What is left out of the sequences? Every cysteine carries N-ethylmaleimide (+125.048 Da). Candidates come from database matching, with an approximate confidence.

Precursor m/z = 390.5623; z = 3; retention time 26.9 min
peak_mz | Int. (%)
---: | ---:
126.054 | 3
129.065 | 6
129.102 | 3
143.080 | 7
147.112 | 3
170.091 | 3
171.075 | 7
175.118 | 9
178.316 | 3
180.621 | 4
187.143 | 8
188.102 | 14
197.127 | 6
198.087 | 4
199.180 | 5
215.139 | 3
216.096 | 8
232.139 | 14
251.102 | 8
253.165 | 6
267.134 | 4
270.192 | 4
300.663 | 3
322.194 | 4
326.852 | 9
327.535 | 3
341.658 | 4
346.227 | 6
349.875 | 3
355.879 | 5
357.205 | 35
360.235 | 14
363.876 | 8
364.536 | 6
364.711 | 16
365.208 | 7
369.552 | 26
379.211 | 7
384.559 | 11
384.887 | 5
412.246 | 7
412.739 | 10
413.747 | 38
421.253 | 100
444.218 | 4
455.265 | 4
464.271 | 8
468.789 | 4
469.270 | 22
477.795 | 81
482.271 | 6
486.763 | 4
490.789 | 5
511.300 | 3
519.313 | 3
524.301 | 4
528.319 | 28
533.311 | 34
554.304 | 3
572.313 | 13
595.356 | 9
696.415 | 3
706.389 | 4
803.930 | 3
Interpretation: NTLIRPDGRK, probability 99%
Calculated monoisotopic mass: 1168.6677 Da
Share of listed intensity explained: 51%
Bond coverage: 7 of 9
Precursor neutral mass: 1168.665 Da
Specificity: one end was not made by the enzyme
Stretches of unproven order: P6-D7, G8-R9
Assignments:
  421.253 y7^2
  477.795 y8^2
  528.319 y9^2
  364.711 y6^2
  188.102 a2
  360.235 y3
  572.313 y5
  384.559 parent-H2O^3
  412.739 y7-NH3^2
  187.143 internal TL-CO
  216.096 b2
  412.246 y7-H2O^2
  197.127 internal TL-H2O
  482.271 internal IRPD
  384.887 parent-NH3^3
  468.789 y8-H2O^2
  180.621 y3^2
  198.087 b2-H2O
  270.192 internal IR
  519.313 y9-H2O^2
  554.304 y5-H2O
  215.139 internal TL
  147.112 y1
  129.102 y1-H2O

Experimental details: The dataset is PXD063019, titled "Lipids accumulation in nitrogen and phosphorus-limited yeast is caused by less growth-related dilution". Species in the dataset: Yarrowia lipolytica and Rhodotorula toruloides. Recorded for this sample: strain: IFO0880; material: cells; method: label-free data-dependent acquisition, Orbitrap Fusion Lumos. Cleaved with trypsin. Fragmentation technique: HCD.